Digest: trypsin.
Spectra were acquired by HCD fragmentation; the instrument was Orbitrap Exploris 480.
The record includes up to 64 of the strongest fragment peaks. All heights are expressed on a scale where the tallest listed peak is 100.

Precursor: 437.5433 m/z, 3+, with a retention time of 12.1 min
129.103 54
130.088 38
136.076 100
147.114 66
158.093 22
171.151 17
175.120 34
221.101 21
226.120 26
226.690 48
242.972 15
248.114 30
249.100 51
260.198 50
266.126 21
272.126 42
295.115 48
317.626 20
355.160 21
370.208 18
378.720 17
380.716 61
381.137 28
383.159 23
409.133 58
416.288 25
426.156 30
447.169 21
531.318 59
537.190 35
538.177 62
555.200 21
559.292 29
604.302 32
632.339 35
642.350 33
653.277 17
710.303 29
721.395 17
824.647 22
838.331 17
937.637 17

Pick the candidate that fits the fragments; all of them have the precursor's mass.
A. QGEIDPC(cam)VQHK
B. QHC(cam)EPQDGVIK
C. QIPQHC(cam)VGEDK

Final answer: B, QHC(cam)EPQDGVIK. The number of matched b and y ions is 1 for A, 8 for B and 1 for C.

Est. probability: 0.99
Explained peaks: 129.103 is y1-H2O, 130.088 is y1-NH3, 147.114 is y1, 226.120 is int PQ, 248.114 is b2-H2O, 249.100 is b2-NH3, 260.198 is y2, 266.126 is b2, 272.126 is int DGV, 317.626 is b5-H2O^2+, 355.160 is int EPQ, 370.208 is y7-NH3^2+, 378.720 is y7^2+, 409.133 is b3-NH3, 416.288 is y4, 426.156 is b3, 531.318 is y5, 537.190 is b4-H2O, 538.177 is b4-NH3, 555.200 is b4, 642.350 is y6-NH3